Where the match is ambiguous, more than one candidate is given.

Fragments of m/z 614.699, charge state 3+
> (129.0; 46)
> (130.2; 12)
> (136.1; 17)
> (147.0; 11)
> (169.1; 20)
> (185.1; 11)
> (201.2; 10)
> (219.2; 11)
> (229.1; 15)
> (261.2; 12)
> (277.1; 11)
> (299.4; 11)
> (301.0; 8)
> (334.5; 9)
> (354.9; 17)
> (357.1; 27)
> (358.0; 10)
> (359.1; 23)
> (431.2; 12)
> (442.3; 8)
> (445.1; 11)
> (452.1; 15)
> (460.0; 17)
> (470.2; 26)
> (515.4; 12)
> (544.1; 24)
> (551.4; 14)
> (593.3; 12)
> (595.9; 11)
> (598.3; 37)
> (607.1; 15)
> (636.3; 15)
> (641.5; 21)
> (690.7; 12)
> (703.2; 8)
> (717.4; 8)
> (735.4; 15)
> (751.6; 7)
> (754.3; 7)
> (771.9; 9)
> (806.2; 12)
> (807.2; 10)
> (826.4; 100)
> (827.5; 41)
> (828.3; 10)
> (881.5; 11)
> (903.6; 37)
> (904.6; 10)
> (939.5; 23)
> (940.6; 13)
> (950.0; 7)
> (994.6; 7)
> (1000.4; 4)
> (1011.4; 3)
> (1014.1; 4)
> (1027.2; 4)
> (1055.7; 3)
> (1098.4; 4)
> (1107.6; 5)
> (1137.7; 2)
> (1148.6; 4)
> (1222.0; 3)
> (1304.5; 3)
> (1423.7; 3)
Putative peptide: RSLLQLDLPAVYLVNK (99%)
Theoretical neutral mass: 1841.0775 Da | Bonds covered: 8 of 15 | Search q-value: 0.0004 | Neutral mass: 1841.075 Da
Interpreted peaks: 129.0 a1 or y1-H2O; 136.1 immonium Y; 147.0 y1; 261.2 y2; 357.1 b3; 358.0 b3 iso1; 442.3 a4; 452.1 y8 2+ or b4-H2O; 470.2 b4 or b8 2+; 598.3 b5; 636.3 y5; 717.4 y6-H2O; 735.4 y6; 826.4 b7; 827.5 b7 iso1; 903.6 y8; 904.6 y8 iso1; 939.5 b8; 940.6 b8 iso1; 1107.6 b10

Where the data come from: Derived from Xenopus laevis. Recorded for this sample: material: egg extract; extract: biotinylated H3.3 N-terminal tail peptide pull-down, streptavidin beads. The protease here was trypsin. Precursors were fragmented using HCD; instrument: Orbitrap Fusion. Fragments were measured at unit resolution, so match them within 0.5 m/z.